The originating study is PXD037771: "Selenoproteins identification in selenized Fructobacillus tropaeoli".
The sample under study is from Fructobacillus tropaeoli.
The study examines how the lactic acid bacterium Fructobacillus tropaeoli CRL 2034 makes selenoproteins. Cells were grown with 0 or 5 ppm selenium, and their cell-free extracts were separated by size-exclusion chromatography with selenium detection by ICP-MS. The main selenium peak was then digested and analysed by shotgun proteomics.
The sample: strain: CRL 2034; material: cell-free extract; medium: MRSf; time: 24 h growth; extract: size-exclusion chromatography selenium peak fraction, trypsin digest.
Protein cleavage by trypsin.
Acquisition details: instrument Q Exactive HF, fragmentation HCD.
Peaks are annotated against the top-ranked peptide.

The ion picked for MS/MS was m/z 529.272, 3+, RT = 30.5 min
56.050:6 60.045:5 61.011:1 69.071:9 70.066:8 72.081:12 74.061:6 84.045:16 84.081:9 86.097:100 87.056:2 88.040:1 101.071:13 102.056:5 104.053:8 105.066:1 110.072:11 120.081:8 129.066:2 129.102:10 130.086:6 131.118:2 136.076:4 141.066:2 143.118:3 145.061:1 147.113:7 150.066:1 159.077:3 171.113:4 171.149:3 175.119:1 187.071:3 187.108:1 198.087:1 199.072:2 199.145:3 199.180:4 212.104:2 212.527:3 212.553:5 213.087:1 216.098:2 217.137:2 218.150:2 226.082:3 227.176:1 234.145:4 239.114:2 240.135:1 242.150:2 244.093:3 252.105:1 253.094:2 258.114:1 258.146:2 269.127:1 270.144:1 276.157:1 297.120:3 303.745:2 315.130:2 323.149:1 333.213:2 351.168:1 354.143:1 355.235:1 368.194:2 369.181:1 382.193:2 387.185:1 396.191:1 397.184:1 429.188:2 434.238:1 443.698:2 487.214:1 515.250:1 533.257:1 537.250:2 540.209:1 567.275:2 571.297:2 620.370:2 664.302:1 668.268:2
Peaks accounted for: 60.045 is S immonium, 70.066 is P immonium, 72.081 is V immonium, 74.061 is y1++, 84.081 is K-NH3 immonium, 86.097 is L/I immonium, 87.056 is N immonium, 104.053 is M immonium, 110.072 is H immonium, 129.102 is y1-H2O, 130.086 is y1-NH3, 147.113 is y1, 187.108 is internal VS, 198.087 is internal NT-H2O, 212.104 is internal PN, 216.098 is internal NT, 217.137 is a2, 234.145 is y2, 323.149 is internal HNA, 333.213 is y3, 382.193 is b3, 397.184 is internal NAPN, 487.214 is internal PNTSS, 567.275 is b5, 620.370 is y6
Proposed sequence: MIHNAPNTSSSIVSK (90%)
Cleavages seen: 6 of 14
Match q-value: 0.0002
Measured neutral mass: 1584.794 Da
Residues whose order the peaks leave open: M1-H3, N4-A5, P6-S9, S10-I12